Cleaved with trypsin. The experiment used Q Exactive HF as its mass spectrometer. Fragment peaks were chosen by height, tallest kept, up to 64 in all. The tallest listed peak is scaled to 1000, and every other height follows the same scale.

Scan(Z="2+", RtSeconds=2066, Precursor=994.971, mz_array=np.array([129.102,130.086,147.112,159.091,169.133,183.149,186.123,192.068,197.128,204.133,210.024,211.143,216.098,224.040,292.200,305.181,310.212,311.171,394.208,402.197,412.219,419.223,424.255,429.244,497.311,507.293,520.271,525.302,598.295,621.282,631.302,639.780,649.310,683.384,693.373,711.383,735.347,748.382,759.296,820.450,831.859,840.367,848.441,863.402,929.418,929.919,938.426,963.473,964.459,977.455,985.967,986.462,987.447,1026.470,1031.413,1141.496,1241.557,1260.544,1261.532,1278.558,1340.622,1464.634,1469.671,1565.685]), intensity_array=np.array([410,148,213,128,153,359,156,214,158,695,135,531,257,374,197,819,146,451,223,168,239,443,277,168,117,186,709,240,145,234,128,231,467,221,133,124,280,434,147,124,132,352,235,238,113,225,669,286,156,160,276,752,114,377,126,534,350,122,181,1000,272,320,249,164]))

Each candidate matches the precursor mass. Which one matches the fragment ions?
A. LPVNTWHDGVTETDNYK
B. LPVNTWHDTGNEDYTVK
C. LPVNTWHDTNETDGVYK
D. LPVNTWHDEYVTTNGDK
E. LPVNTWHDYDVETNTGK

E
How many b and y ions does each candidate match? 16 for A, 16 for B, 16 for C, 16 for D and 27 for E.

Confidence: 0.99
Fragment annotation: {"y1-H2O": 129.102, "y1-NH3": 130.086, "y1": 147.112, "Imm-W": 159.091, "internal PV-CO": 169.133, "a2": 183.149, "y2-H2O": 186.123, "internal PV": 197.128, "y2": 204.133, "b2": 211.143, "internal NT": 216.098, "b3-H2O": 292.200, "y3": 305.181, "b3": 310.212, "internal PVN": 311.171, "y4-NH3": 402.197, "internal PVNT": 412.219, "y4": 419.223, "b4": 424.255, "b5-H2O": 507.293, "y5": 520.271, "b5": 525.302, "internal PVNTW": 598.295, "b10^2+": 621.282, "y6-H2O": 631.302, "y11^2+": 639.780, "y6": 649.310, "a6": 683.384, "b6-H2O": 693.373, "b6": 711.383, "y7": 748.382, "a7": 820.450, "y14-NH3^2+": 831.859, "y14^2+": 840.367, "b7": 848.441, "y8": 863.402, "y16-H2O^2+": 929.418, "y16-NH3^2+": 929.919, "y16^2+": 938.426, "b8": 963.473, "p-H2O^2+": 985.967, "p-NH3^2+": 986.462, "y9": 1026.470, "y10": 1141.496, "b10": 1241.557, "y11-H2O": 1260.544, "y11-NH3": 1261.532, "y11": 1278.558, "b11": 1340.622, "y12": 1464.634, "b12": 1469.671, "y13": 1565.685}